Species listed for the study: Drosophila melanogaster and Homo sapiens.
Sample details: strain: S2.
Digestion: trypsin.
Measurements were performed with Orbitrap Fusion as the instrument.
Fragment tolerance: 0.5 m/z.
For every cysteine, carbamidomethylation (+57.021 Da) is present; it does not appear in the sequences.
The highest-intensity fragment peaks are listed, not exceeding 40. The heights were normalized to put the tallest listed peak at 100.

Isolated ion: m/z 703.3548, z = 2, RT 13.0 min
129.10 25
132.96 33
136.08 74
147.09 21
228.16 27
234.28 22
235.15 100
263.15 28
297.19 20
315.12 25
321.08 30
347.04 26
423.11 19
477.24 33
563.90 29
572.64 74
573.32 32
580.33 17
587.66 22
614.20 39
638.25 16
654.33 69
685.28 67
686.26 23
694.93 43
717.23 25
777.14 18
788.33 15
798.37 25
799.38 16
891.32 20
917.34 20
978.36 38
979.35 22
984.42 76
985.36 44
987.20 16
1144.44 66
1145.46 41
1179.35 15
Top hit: INSLSNSNSNSIR
Posterior probability: 90%
Competing matches: nothing close
Modified residues: none
Molecular formula: C55H96N20O23
Precursor mass error: -0.5 ppm
Matched intensity: 14%
Backbone bonds with an ion: 6 of 12
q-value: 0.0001
Measured neutral mass: 1404.695 Da
Residues the ladder does not order: I1-N2, S7-S9, N10-R13
Fragment ions:
* 777.14 = y7
* 891.32 = y8
* 978.36 = y9
* 228.16 = b2
* 315.12 = b3
* 917.34 = b9
* 297.19 = b3-H2O
* 979.35 = y9 13C